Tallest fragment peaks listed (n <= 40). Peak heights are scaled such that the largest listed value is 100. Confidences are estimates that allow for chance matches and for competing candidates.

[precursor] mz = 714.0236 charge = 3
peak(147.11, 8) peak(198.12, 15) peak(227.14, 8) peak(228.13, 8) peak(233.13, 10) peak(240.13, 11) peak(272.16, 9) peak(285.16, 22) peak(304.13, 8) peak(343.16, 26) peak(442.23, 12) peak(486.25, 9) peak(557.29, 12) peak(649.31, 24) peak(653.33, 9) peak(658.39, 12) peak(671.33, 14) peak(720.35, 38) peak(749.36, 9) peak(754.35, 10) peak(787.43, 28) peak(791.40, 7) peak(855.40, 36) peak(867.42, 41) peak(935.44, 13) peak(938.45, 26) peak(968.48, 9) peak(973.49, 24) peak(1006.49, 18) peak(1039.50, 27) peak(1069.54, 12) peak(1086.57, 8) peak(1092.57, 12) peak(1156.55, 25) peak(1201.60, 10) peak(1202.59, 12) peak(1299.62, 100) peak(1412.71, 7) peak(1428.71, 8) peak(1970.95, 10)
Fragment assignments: {"147.11": "y1", "285.16": "b2", "486.25": "int DEKL", "649.31": "y6", "720.35": "y7", "867.42": "y8", "938.45": "y9", "1039.50": "y10", "1202.59": "b10", "1299.62": "y12", "1412.71": "y13"}
Top candidate: (+57.02)-INADEKLPYTAFANSDSVK
Match confidence: 50%
Other contenders: INADE(+57.02)KLPYTAFANSDSVK, 10%; INAD(+57.02)EKLPYTAFANSDSVK, 5%
The fragments leave the site open.
Measured neutral mass: 2139.049 Da

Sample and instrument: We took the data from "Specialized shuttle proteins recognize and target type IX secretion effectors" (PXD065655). Sample organism: Flavobacterium johnsoniae. Cleaved with trypsin. Mass spectrometer: Q Exactive Plus. Fragment m/z values are singly charged equivalents where a charge could be assigned, and as recorded otherwise.